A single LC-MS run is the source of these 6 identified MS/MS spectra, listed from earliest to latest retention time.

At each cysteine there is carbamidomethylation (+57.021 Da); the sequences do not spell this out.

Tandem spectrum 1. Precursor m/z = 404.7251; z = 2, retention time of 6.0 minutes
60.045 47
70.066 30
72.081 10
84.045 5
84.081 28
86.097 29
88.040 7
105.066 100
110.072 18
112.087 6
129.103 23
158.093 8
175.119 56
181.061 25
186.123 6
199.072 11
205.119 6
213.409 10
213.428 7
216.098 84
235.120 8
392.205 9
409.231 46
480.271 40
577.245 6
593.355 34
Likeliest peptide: SQIAPHR [confident]
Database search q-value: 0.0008
Assignments: 175.119 is y1; 409.231 is y3; 480.271 is y4; 593.355 is y5; 216.098 is b2; 158.093 is y1-NH3; 392.205 is y3-NH3; 199.072 is b2-NH3; 60.045 is a1; 235.120 is internal PH; 70.066 is P immonium; 84.045 is Q-NH3 immonium; 86.097 is L/I immonium; 110.072 is H immonium; 112.087 is R-NH3 immonium

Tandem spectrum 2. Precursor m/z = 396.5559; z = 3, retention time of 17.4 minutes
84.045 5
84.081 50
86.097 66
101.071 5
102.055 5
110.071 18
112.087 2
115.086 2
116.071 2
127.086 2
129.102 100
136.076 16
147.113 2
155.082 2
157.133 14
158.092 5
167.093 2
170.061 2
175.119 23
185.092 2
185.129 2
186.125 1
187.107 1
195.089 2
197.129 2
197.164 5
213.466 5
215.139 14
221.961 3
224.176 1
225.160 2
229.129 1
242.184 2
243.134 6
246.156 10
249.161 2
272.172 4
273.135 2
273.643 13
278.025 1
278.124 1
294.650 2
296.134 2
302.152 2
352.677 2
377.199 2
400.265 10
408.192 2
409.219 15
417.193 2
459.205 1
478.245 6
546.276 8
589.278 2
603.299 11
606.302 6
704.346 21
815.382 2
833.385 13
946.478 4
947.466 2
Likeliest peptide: LKLETGHYAR [confident]
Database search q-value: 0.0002
Assignments: 175.119 is y1; 246.156 is y2; 409.219 is y3; 546.276 is y4; 273.643 is y4++; 603.299 is y5; 302.152 is y5++; 704.346 is y6; 352.677 is y6++; 833.385 is y7; 417.193 is y7++; 946.478 is y8; 242.184 is b2; 158.092 is y1-NH3; 229.129 is y2-NH3; 815.382 is y7-H2O; 408.192 is y7-H2O++; 224.176 is b2-H2O; 225.160 is b2-NH3; 167.093 is internal GH-CO; 195.089 is internal GH; 215.139 is internal LE-CO; 243.134 is internal LE; 278.124 is internal TGH-H2O; 296.134 is internal TGH; 84.045 is E-H2O immonium; 84.081 is K-NH3 immonium; 86.097 is L/I immonium; 102.055 is E immonium; 110.071 is H immonium; 112.087 is R-NH3 immonium; 136.076 is Y immonium

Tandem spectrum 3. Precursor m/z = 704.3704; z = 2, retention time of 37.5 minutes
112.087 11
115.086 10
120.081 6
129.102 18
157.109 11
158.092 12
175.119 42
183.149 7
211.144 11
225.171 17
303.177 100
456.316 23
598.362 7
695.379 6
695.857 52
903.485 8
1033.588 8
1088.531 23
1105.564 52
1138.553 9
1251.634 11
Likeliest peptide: RLSIQTGFSDAGR [probable]
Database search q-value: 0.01
Assignments: 175.119 is y1; 303.177 is y3; 1138.553 is y11; 1251.634 is y12; 598.362 is b5; 1105.564 is b10; 157.109 is y1-H2O; 158.092 is y1-NH3; 1088.531 is b10-NH3; 695.857 is p-NH3++; 112.087 is R-NH3 immonium; 120.081 is F immonium

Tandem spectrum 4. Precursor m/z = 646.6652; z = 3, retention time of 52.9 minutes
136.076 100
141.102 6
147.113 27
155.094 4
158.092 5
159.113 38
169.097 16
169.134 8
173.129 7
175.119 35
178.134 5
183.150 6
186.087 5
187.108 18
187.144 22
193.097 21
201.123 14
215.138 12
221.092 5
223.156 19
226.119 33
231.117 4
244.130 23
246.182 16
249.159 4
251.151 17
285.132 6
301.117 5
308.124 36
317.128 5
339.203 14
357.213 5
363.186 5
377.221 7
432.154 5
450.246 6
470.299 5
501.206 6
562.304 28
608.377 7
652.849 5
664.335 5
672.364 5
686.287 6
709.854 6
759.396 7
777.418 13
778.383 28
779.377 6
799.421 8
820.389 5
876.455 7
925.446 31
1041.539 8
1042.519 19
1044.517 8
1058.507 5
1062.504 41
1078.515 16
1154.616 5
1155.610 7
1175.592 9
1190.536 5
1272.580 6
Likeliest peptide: VSGYLDKIHFTDGQMVK [confident]
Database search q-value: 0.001
Assignments: 147.113 is y1; 246.182 is y2; 377.221 is y3; 562.304 is y5; 778.383 is y7; 925.446 is y8; 1062.504 is y9; 1175.592 is y10; 709.854 is y12++; 876.455 is y15++; 187.108 is b2; 244.130 is b3; 169.097 is b2-H2O; 226.119 is b3-H2O; 159.113 is a2; 158.092 is internal GQ-CO; 186.087 is internal GQ; 193.097 is internal GY-CO; 221.092 is internal GY; 223.156 is internal IH-CO; 231.117 is internal MV; 251.151 is internal IH; 301.117 is internal DGQ; 308.124 is internal SGY; 317.128 is internal GQM; 357.213 is internal LDK; 432.154 is internal DGQM; 470.299 is internal LDKI; 501.206 is internal HFTD; 136.076 is Y immonium

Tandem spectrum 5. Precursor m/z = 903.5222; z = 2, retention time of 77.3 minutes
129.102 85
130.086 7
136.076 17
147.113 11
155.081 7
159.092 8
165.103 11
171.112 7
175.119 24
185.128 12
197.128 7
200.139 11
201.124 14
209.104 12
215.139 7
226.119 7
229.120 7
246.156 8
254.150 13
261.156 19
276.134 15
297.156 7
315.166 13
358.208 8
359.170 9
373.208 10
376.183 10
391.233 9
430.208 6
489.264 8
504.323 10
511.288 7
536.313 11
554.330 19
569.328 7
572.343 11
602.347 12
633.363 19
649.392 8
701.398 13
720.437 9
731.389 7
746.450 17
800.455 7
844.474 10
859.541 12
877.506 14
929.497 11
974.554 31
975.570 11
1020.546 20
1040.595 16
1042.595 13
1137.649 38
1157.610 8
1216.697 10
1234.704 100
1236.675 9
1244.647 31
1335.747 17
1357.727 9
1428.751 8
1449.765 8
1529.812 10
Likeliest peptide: AKGTLTPPPLLEVIDGGK [confident]
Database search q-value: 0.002
Assignments: 147.113 is y1; 261.156 is y3; 376.183 is y4; 489.264 is y5; 1040.595 is y10; 1137.649 is y11; 569.328 is y11++; 1234.704 is y12; 1335.747 is y13; 200.139 is b2; 358.208 is b4; 572.343 is b6; 129.102 is y1-H2O; 130.086 is y1-NH3; 1216.697 is y12-H2O; 554.330 is b6-H2O; 373.208 is internal GTLT; 649.392 is internal PPLLEV

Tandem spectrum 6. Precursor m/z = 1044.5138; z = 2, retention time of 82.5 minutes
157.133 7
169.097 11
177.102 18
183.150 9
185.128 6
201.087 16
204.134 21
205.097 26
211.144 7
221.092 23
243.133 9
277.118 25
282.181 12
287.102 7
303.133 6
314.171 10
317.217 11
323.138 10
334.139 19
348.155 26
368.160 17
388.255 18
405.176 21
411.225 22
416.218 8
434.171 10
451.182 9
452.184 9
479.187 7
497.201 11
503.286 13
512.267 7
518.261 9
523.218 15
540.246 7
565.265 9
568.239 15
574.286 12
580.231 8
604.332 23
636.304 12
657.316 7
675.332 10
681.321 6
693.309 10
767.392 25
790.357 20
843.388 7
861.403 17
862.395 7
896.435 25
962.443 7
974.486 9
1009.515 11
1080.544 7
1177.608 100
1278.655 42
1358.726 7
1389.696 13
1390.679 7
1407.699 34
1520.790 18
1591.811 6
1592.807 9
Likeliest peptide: YGFEALETPAIEYTDALGK [confident]
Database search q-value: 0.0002
Assignments: 204.134 is y2; 317.217 is y3; 388.255 is y4; 503.286 is y5; 604.332 is y6; 767.392 is y7; 896.435 is y8; 1009.515 is y9; 1177.608 is y11; 1278.655 is y12; 1407.699 is y13; 1520.790 is y14; 1591.811 is y15; 221.092 is b2; 368.160 is b3; 497.201 is b4; 568.239 is b5; 681.321 is b6; 1389.696 is y13-H2O; 1390.679 is y13-NH3; 479.187 is b4-H2O; 540.246 is a5; 157.133 is internal AL-CO; 169.097 is internal PA; 177.102 is internal GF-CO; 185.128 is internal AL; 201.087 is internal EA; 205.097 is internal GF; 243.133 is internal LE; 277.118 is internal FE; 282.181 is internal PAI; 314.171 is internal EAL; 334.139 is internal GFE; 348.155 is internal FEA; 405.176 is internal GFEA; 411.225 is internal PAIE; 451.182 is internal YTDA; 574.286 is internal PAIEY; 675.332 is internal PAIEYT; 1592.807 is y15 iso1

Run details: Sample species: Hyphomicrobium sp. MC8b. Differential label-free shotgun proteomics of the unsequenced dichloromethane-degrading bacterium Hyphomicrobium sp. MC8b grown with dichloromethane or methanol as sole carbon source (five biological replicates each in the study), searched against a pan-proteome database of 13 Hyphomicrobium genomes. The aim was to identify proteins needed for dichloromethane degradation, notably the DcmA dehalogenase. The sample: strain: MC8b; material: cells; medium: mineral minimal medium; time: exponential phase; genome: PRJEB40967. Enzyme used for proteolysis: trypsin. Recorded on Q Exactive HF.